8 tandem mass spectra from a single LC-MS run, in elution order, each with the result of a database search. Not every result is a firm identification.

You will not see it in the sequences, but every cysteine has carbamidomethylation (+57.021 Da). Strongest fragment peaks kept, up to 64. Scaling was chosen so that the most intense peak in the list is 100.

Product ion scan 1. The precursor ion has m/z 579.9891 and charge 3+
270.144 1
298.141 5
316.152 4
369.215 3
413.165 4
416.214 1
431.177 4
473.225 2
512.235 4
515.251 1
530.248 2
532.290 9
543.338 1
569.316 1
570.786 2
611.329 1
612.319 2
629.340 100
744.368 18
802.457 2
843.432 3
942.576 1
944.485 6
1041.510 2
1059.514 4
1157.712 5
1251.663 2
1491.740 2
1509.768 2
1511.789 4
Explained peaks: 569.316 -> y5, 1511.789 -> y15
Best hit: IIAAHEVGHALGLGHSR
Assignment confidence: 60%
Likely co-fragmented peptide: VDTVDPPYPR [z=2] - 316.152 -> b3, 530.248 -> b5, 532.290 -> y4, 629.340 -> y5, 744.368 -> y6, 843.432 -> y7, 944.485 -> y8, 1059.514 -> y9

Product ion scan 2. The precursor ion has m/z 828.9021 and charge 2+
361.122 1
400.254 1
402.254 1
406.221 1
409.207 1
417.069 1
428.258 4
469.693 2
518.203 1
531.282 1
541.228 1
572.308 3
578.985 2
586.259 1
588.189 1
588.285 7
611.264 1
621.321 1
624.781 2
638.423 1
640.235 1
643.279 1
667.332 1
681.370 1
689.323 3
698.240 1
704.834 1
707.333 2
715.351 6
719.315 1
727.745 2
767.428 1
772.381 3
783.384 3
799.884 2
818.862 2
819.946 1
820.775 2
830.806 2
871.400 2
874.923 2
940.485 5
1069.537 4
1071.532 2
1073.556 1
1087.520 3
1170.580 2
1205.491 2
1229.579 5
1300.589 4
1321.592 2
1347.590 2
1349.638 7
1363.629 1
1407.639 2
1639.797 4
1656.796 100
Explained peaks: 572.308 -> y4, 940.485 -> y8, 1069.537 -> y9 +E, 1300.589 -> y11 +AC, 428.258 -> b4, 588.285 -> b5 +C, 871.400 -> b8 +EPG, 624.781 -> b11++ +VDY, 400.254 -> a4, 1656.796 -> prec
Best hit: LDKACEPGVDYVYK
Assignment confidence: 90%

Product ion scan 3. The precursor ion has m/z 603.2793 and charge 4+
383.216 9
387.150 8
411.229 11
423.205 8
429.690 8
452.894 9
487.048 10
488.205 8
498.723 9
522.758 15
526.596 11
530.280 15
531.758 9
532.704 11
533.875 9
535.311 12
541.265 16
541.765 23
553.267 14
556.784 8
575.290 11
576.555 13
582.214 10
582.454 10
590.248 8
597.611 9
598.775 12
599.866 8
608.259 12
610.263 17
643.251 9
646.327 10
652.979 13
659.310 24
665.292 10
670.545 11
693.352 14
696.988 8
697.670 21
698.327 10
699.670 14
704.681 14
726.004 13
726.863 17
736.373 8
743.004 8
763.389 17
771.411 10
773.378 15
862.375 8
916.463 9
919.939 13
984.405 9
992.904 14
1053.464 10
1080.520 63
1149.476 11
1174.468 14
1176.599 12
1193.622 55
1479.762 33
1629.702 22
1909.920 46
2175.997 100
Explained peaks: 383.216 -> y3 +HAR, 530.280 -> y4 +F, 693.352 -> y5 +Y, 411.229 -> y6++ +K, 1080.520 -> y9 +GSD, 1193.622 -> y10 +I, 452.894 -> y11+++ +Y, 696.988 -> y17+++, 2175.997 -> y18 +S, 726.004 -> y18+++, 531.758 -> y9-H2O++, 1176.599 -> y10-NH3, 726.863 -> y12-H2O++, 598.775 -> prec-H2O++++
Best hit: AYSDM(ox)REANYIGSDKYFHAR
Assignment confidence: 90%

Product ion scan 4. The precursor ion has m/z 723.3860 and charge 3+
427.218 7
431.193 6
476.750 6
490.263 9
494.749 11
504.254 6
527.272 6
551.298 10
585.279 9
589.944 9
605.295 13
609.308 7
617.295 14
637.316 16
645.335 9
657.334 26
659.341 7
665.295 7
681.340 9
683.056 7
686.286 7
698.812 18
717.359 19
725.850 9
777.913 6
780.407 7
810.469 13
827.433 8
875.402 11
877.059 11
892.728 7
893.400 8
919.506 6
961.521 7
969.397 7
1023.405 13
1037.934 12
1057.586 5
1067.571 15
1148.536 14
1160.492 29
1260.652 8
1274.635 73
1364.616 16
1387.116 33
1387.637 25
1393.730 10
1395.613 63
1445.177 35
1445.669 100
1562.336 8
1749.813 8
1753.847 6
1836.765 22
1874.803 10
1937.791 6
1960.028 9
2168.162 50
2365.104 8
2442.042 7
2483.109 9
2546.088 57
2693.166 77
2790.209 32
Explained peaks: 810.469 -> y7, 1067.571 -> y9 +WA, 1960.028 -> y17, 875.402 -> b8, 494.749 -> b9++ +I, 551.298 -> b10++ +L, 777.913 -> b14-H2O++
Best hit: AHADKQSHILWALTGHVQR
Assignment confidence: 90%
Likely co-fragmented peptide: VPFDAATLHTSTAM(ox)AAQHGMDDDGTGQK [z=4] - 490.263 -> y5, 1023.405 -> y10, 1937.791 -> y19, 2546.088 -> y25, 2790.209 -> y27

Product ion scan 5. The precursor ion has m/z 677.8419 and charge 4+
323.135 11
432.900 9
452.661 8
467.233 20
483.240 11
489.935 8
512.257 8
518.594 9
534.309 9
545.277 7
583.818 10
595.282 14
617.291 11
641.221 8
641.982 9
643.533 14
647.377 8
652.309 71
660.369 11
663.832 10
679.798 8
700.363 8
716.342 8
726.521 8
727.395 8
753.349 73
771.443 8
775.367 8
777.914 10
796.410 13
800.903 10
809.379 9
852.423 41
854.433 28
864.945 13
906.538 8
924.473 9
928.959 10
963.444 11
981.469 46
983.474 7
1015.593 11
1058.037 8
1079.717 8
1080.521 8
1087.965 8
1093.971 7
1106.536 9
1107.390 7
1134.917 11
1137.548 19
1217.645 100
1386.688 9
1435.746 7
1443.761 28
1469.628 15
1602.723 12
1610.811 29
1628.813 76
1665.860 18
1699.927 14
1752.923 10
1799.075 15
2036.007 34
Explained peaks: 467.233 -> y3 +YER, 595.282 -> y4 +Q, 652.309 -> y5 +G, 753.349 -> y6 +T, 852.423 -> y7 +V, 981.469 -> y8 +E, 1080.521 -> y9 +V, 1137.548 -> y10 +G, 1015.593 -> b9, 1217.645 -> b11 +SD, 1443.761 -> b13 +PE, 1628.813 -> b15 +QG, 928.959 -> b17++ +VE, 963.444 -> y8-H2O, 1058.037 -> y19-H2O++, 1106.536 -> y20-H2O++, 1610.811 -> b15-H2O
Best hit: HRQGPVNLLSDPEQGVEVTGQYER
Assignment confidence: 90%

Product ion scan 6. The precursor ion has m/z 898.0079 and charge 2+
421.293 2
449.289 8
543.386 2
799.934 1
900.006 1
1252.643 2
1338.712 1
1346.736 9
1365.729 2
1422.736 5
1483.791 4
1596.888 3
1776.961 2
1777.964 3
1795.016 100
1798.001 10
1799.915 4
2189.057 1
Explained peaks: 543.386 -> y5, 1346.736 -> y12, 1483.791 -> y13 +H, 1596.888 -> y14 +L, 449.289 -> b4, 1252.643 -> b11, 1365.729 -> b12 +I, 1422.736 -> b13 +G, 421.293 -> a4, 1795.016 -> prec
Best hit: VVLHPNYSQVDIGLIK
Assignment confidence: 90%

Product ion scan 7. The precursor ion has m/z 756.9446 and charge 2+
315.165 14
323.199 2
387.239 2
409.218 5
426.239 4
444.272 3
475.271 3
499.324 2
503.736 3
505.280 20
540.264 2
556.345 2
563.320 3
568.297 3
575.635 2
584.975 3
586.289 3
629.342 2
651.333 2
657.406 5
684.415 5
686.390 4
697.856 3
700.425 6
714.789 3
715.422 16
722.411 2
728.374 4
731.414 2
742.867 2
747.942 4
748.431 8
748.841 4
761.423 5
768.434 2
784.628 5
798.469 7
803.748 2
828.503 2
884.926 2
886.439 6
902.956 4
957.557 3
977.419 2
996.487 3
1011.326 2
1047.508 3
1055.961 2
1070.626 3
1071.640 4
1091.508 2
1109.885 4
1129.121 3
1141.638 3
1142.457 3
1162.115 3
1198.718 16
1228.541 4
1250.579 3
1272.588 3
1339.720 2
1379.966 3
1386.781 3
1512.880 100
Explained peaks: 505.280 -> y5, 715.422 -> y7 +PL, 828.503 -> y8 +I, 957.557 -> y9 +E, 1070.626 -> y10 +I, 1198.718 -> y11 +K, 315.165 -> b3 +NSL, 556.345 -> b5 +KI, 798.469 -> b7 +EI, 426.239 -> b4-NH3, 747.942 -> prec-H2O++, 748.431 -> prec-NH3++, 1512.880 -> prec
Best hit: NSLKIEIPLPFGGK
Assignment confidence: 90%

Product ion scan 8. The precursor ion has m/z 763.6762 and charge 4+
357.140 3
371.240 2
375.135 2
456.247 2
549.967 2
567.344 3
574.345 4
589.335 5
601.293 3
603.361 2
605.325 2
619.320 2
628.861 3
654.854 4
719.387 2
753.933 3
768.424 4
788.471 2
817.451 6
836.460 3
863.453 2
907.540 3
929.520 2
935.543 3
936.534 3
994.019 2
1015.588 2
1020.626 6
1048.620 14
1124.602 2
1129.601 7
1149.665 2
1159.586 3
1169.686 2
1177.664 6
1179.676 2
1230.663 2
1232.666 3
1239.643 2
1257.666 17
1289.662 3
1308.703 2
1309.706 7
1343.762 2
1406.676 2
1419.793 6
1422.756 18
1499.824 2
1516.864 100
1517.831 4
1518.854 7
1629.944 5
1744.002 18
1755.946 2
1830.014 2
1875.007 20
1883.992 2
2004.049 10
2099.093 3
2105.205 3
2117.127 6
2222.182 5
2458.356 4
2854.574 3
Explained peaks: 1169.686 -> y10, 628.861 -> y11++ +S, 1419.793 -> y12 +Y, 1516.864 -> y13 +P, 1629.944 -> y14 +I, 1744.002 -> y15 +N, 1875.007 -> y16 +M, 2004.049 -> y17 +E, 2117.127 -> y18 +L, 1239.643 -> y21++ +DVF, 788.471 -> b7, 935.543 -> b8 +F, 1048.620 -> b9 +L, 1177.664 -> b10 +E, 589.335 -> b10++, 1308.703 -> b11 +M, 654.854 -> b11++, 1422.756 -> b12 +N, 768.424 -> b13++ +I, 1499.824 -> y13-NH3, 994.019 -> y17-NH3++, 2099.093 -> y18-H2O, 1230.663 -> y21-H2O++, 1517.831 -> b13-H2O, 907.540 -> a8, 1020.626 -> a9, 1149.665 -> a10, 375.135 -> internal-EMN
Best hit: AKVFKDVFLEMNIPYSVVRGEQIQLK
Assignment confidence: 90%

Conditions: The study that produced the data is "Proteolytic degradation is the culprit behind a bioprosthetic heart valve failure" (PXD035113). The sample was taken from Homo sapiens. The study asks which factors drive structural valve deterioration of bioprosthetic heart valves fixed with ethylene glycol diglycidyl ether (EGDE) instead of glutaraldehyde. Proteomes of EGDE-treated bioprosthetic valves explanted because of structural valve deterioration were compared with native aortic valves excised for calcific aortic valve disease. Protein digestion was performed with trypsin. The data come from maXis.